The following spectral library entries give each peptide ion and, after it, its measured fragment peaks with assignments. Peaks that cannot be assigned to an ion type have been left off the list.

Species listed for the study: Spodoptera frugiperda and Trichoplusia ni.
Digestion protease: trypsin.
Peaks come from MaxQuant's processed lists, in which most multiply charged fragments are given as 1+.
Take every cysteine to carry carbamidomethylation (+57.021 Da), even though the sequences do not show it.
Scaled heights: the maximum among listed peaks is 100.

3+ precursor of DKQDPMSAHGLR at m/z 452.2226
> 175.119; 32 = y1
> 226.119; 29 = b2-H2O
> 241.646; 10 = y4++
> 244.130; 12 = b2
> 345.225; 40 = y3
> 372.187; 9 = b3
> 482.284; 32 = y4
> 487.218; 13 = b4
> 547.263; 11 = y10-H2O++
> 553.319; 21 = y5
> 640.355; 90 = y6
> 771.389; 26 = y7
> 868.445; 100 = y8
> 1094.505; 26 = y10-NH3
Estimated probability: 0.99